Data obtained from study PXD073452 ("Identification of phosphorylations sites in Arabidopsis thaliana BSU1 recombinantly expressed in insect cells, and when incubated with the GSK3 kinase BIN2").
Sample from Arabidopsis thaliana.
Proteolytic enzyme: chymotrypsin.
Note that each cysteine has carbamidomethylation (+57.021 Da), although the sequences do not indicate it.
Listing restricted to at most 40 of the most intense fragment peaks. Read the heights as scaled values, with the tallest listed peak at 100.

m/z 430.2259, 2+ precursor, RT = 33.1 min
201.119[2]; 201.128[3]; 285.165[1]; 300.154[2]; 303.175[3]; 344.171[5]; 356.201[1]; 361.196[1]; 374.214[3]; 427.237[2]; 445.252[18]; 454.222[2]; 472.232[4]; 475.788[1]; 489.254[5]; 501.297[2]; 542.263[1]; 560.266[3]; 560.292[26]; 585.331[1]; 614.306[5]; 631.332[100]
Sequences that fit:
* DIAAQRW (0.99)
Modified residues: none
Chemical formula: C38H58N12O11
Intensity explained: 79%
Cleavages seen: 4 of 6
Precursor neutral mass: 858.437 Da
Explained peaks:
631.332 → y5+
560.292 → y4+
489.254 → y3+
344.171 → y2-NH3+
614.306 → y5-NH3+
472.232 → y3-NH3+
427.237 → int AAQR
300.154 → b3+
356.201 → int AQR
361.196 → y2+
285.165 → int QR